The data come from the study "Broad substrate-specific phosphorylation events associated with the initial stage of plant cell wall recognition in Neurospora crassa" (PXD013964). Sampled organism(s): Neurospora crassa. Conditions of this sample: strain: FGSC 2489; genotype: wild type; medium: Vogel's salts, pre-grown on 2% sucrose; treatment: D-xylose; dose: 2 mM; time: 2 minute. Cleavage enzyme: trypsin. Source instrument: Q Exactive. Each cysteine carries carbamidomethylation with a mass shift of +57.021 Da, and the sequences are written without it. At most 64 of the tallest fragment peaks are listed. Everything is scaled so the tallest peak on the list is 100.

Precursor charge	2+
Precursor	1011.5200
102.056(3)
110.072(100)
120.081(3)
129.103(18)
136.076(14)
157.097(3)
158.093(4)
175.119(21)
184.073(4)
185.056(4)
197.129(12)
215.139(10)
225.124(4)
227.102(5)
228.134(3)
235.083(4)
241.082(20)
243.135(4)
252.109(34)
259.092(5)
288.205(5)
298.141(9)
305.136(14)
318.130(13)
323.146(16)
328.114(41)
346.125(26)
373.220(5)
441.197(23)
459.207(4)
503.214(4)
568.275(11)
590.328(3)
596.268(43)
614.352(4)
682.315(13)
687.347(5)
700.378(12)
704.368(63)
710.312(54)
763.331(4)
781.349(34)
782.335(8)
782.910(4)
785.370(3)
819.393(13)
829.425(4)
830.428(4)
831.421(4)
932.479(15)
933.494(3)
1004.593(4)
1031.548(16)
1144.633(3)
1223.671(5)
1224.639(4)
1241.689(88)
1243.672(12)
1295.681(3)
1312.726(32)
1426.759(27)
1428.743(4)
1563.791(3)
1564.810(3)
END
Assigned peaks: 175.12 y1, 288.21 y2, 590.33 y6, 704.37 y7, 819.39 y8, 932.48 y9, 1031.55 y10, 1144.63 y11, 1241.69 y12, 1312.73 y13, 1426.76 y14, 259.09 b2, 346.13 b3, 459.21 b4, 596.27 b5, 710.31 b6, 781.35 b7, 158.09 y1-NH3, 687.35 y7-NH3, 1223.67 y12-H2O, 241.08 b2-H2O, 328.11 b3-H2O, 441.20 b4-H2O, 763.33 b7-H2O, 318.13 a3, 568.28 a5, 682.32 a6, 197.13 int(TI-H2O), 215.14 int(TI), 252.11 int(HN), 323.15 int(HNA), 110.07 H immonium
Top candidate: [+42.0106]-TDSLHNAPIVLDNGSGTIR
Certainty: very high, 99%
Lower-ranked matches: -
Elemental formula: C85H140N26O31 | Precursor mass error: +3.8 ppm | Backbone bonds with an ion: 14 of 18 | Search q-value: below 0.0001 | Protein: Actin-like protein (ro-4, P38673) | Location: 2-20